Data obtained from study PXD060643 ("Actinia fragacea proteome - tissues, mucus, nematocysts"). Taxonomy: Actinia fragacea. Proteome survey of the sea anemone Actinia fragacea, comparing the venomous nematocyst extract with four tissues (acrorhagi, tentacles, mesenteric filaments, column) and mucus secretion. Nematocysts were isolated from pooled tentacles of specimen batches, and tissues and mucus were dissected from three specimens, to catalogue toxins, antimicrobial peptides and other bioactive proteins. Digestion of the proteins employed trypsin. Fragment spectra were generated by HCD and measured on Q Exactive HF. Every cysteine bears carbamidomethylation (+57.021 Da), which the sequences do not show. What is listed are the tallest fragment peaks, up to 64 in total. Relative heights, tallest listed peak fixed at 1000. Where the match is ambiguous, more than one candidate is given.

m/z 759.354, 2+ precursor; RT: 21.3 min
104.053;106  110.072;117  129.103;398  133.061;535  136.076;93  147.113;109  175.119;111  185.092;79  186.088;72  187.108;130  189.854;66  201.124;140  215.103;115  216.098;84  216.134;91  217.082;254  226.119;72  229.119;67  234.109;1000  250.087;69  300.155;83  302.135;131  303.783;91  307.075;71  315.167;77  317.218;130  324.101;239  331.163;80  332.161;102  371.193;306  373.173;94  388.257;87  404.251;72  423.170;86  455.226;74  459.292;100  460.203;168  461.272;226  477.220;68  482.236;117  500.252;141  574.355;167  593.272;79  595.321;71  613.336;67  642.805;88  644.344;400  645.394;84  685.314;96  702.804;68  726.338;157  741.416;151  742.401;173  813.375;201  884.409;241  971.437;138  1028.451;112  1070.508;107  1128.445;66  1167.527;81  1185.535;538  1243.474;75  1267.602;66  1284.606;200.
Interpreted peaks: 133.061 (y1 +N), 234.109 (y2 +T), 216.134 (b2 +SK), 331.163 (b3 +D), 460.203 (b4 +E), 685.314 (b6 +PQ), 813.375 (b8 +GA), 884.409 (b9 +A), 971.437 (b10 +S), 1070.508 (b11 +V), 1185.535 (b12 +D), 593.272 (b12++), 1284.606 (b13 +V), 642.805 (b13++), 216.098 (y2-H2O), 217.082 (y2-NH3), 315.167 (y3-H2O), 477.220 (b10-H2O++), 1167.527 (b12-H2O), 186.088 (int. QG), 187.108 (int. SV), 201.124 (int. VT), 215.103 (int. VD), 226.119 (int. PQ), 302.135 (int. SVD), 373.173 (int. KDE)
Proposed peptide: SKDEPQGAASVDVTN - 0.90
PTMs: none
Monoisotopic mass: 1516.7005 Da
Cleavages seen: 11 of 14
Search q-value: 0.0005
From protein: Sorting nexin-2 (LOC116297462, A0A6P8IA27)
Measured neutral mass: 1516.693 Da
Termini: one end was not made by the enzyme
Order taken from the database: S1-K2, P5-Q6, G7-A8